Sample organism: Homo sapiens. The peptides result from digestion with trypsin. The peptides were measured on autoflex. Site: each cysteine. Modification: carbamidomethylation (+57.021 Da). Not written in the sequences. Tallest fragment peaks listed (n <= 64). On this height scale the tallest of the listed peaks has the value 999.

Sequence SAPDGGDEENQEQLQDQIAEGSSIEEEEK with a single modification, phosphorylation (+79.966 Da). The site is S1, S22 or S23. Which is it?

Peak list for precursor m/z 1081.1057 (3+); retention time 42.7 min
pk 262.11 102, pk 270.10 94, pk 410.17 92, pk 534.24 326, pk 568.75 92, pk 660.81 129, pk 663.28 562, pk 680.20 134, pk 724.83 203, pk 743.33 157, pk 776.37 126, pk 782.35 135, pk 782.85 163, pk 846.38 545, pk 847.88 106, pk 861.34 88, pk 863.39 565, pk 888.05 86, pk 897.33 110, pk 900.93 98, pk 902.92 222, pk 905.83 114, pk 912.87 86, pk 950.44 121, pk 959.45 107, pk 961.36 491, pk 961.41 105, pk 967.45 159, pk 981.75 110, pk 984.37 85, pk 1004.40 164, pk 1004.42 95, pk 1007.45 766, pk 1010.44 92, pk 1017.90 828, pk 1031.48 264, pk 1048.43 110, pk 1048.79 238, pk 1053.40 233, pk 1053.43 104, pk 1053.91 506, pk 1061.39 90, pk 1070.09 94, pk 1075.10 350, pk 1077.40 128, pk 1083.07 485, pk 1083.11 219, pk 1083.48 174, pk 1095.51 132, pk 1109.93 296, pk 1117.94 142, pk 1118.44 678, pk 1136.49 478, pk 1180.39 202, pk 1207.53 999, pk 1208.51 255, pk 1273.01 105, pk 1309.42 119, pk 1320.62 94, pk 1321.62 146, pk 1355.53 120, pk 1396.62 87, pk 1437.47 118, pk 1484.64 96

y9 at 1007.45, y10 at 1136.49 and y11 at 1207.53 can be explained by S1 but not by S22. The signal assigned to y7 at 863.39, y9 at 1007.45 and y11 at 1207.53 is compatible with S1 and not with S23. Answer: S1 (S[Phospho]APDGGDEENQEQLQDQIAEGSSIEEEEK).

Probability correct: 99%
Fragment matches: 534.24 [y4], 663.28 [y5], 776.37 [y6], 863.39 [y7], 950.44 [y8], 1007.45 [y9], 1136.49 [y10], 568.75 [y10^2], 1207.53 [y11], 1320.62 [y12], 660.81 [y12^2], 724.83 [y13^2], 782.35 [y14^2], 846.38 [y15^2], 902.92 [y16^2], 1031.48 [y18^2], 1095.51 [y19^2], 680.20 [b7], 1180.39 [b11], 1309.42 [b12], 1437.47 [b13], 1208.51 [y21-NH3^2], 410.17 [b5-H3PO4], 1048.43 [p-H3PO4^3], 1075.10 [p-H2O^3], 782.85 [y14^2 13C]